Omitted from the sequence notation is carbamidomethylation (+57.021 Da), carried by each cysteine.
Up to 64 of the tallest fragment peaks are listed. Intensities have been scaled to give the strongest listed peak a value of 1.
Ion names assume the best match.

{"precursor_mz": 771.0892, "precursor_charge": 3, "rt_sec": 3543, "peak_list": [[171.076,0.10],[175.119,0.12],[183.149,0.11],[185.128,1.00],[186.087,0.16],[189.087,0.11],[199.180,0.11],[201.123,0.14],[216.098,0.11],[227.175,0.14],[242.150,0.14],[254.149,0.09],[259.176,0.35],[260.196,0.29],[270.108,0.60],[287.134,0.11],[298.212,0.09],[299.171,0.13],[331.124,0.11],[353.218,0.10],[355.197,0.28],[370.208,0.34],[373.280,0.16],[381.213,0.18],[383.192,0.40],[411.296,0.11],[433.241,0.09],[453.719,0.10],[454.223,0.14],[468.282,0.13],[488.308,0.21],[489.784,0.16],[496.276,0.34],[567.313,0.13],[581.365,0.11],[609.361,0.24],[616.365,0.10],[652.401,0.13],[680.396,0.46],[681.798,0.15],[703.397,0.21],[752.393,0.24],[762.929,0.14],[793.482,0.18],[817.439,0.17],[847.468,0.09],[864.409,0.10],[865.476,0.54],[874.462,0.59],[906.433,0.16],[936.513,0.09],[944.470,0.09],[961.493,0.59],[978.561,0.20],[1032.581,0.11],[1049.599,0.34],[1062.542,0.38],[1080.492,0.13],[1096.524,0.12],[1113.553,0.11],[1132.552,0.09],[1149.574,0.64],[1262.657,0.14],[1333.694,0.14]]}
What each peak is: 260.196: y2+; 373.280: y3+; 488.308: y4+; 616.365: y5+; 703.397: y6+; 817.439: y7+; 874.462: y8+; 961.493: y9+; 1062.542: y10+; 1149.574: y11+; 1262.657: y12+; 1333.694: y13+; 185.128: b2+; 242.150: b3+; 370.208: b4+; 752.393: b8+; 865.476: b9+; 978.561: b10+; 1049.599: b11+; 944.470: y9-NH3+; 1132.552: y11-NH3+; 847.468: b9-H2O+; 171.076: internal-ST-H2O; 186.087: internal-GQ; 189.087: internal-ST; 199.180: internal-IL-CO; 201.123: internal-IS; 216.098: internal-SQ; 227.175: internal-IL; 270.108: internal-PGD; 298.212: internal-LLA; 299.171: internal-LGQ; 331.124: internal-SQD; 383.192: internal-PGDI; 411.296: internal-ILLA; 496.276: internal-PGDIL; 609.361: internal-PGDILL
Interpretation: ALGQPGDILLAISTSGNSQDILK
Match confidence: 99%
Elemental formula: C100H171N27O35
Theoretical neutral mass: 2310.2431 Da
Precursor error: +1.2 ppm
Matched intensity: 70%
Source protein: Phosphoheptose isomerase (diaA, B6ELI7)
Protein positions: 105-127
Measured neutral mass: 2310.246 Da

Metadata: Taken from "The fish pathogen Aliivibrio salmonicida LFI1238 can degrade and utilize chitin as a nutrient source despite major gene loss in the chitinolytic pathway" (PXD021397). The sample was obtained from Aliivibrio salmonicida LFI1238. Sample conditions: strain: LFI1238; medium: minimal medium with 1% beta-chitin as sole carbon source; time: mid-exponential phase. Peptides were generated by digestion with trypsin. Which instrument and fragmentation? Q Exactive and HCD.